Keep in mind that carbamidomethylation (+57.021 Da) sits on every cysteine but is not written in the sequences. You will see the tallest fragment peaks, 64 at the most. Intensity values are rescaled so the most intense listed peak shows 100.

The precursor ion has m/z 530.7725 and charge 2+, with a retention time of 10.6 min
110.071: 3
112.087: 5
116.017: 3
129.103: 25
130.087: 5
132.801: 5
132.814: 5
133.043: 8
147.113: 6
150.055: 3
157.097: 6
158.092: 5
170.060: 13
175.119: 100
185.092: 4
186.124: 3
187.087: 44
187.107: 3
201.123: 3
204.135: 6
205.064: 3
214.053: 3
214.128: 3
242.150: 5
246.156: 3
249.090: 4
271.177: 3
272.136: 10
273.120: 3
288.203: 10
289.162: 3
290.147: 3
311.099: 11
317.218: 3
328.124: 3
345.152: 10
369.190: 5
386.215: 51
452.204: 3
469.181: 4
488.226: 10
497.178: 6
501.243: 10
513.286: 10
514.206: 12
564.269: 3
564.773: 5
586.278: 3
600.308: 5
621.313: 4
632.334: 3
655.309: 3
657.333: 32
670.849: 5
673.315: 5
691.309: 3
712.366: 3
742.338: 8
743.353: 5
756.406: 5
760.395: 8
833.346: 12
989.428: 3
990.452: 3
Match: NSVQEVTQR
Certainty: low, 55%
Other possibilities: IM(ox)SIVDPNR [very low, 5%]
Different peptides fit this precursor.
Fragment ions (first sequence): y1 at 175.119 | y5 at 632.334 | y6 at 760.395 | b6 at 657.333 | y1-NH3 at 158.092 | y3-H2O at 386.215 | Imm-R-NH3 at 112.087

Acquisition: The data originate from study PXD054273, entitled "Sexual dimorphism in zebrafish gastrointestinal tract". In terms of species, the sample is from Danio rerio. Experimental condition: material: gastrointestinal tract. Protease used: trypsin. Peptides were fragmented with HCD and the spectra were recorded on Q Exactive HF.